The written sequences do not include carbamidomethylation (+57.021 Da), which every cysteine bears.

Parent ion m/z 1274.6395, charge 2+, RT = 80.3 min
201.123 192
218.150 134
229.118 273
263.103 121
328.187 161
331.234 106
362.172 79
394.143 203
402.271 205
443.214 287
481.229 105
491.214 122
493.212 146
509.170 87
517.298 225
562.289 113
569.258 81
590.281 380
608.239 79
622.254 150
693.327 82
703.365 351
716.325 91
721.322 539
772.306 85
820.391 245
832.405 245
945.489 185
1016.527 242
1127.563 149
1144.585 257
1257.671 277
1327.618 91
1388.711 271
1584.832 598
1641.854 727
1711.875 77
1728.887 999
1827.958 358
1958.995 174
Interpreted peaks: y17 1728.887; y16 1641.854; y15 1584.832; b6 721.322; b5 590.281; y18 1827.958; y7 703.365; b4 443.214; y12 1257.671; b2 229.118; y13 1388.711; y11 1144.585; b7 820.391; y8 832.405; y10 1016.527; y5 517.298; y4 402.271; DFM internal 394.143; a2 201.123; y9 945.489; y19 1958.995; b3 328.187; y11-NH3 1127.563; VDFM internal 493.212; y2 218.150; DF internal 263.103; a5 562.289; y3 331.234; a6 693.327; VDF internal 362.172
Best candidate: DLVDFMVSGPVMIQALEGEN(+0.98)AIAK
Probability: 0.99
Modified residues: deamidation on N20 | Chemical formula: C112H182N26O37S2 | Monoisotopic mass: 2547.2601 Da | Error: +1.7 ppm | Intensity explained: 90% | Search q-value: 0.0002 | Organism: Cupriavidus necator | Measured neutral mass: 2547.264 Da | Residues the ladder does not order: D1-L2, P10-V11, G18-E19, A23-K24

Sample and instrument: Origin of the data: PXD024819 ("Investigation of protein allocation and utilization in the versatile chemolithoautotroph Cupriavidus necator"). Species: Cupriavidus necator H16. The sample: strain: H16 (DSM 428); genome: GCA_000009285.2; material: whole cells; setting: chemostat steady state; medium: minimal medium, ammonium limitation (fructose carbon source); dilution rate: 0.25 per hour. Peptides were generated by digestion with trypsin. Mass spectrometer Q Exactive HF, fragmentation HCD.